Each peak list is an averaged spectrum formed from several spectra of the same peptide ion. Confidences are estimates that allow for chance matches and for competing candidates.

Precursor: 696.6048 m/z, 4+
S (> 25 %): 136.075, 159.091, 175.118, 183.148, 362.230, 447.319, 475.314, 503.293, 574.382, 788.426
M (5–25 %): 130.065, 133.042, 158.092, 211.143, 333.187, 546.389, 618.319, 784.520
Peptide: [+304.2054]-GLVPLVGSYDESWC[+57.0215]QGLDGLASR [probable, 90%]
Modified residues: an iTRAQ 8-plex tag on the N-terminus and carbamidomethylation on C14
Molecular formula: C115[13C]7H191N32[15N]O39S
Calculated mass: 2782.3903 Da
Identified fragments: y1 175.118; y3 333.187; y5 503.293; y6 618.319; y8 788.426; b1 362.230; b2 475.314; b3 574.382; b5 784.520; y1-NH3 158.092; a2 447.319; a3 546.389; int. PL-CO 183.148; int. PL 211.143; C(cam) immonium 133.042; Y immonium 136.075; W immonium 159.091

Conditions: The biological material was derived from Arabidopsis thaliana. For these spectra the fragmentation method was HCD.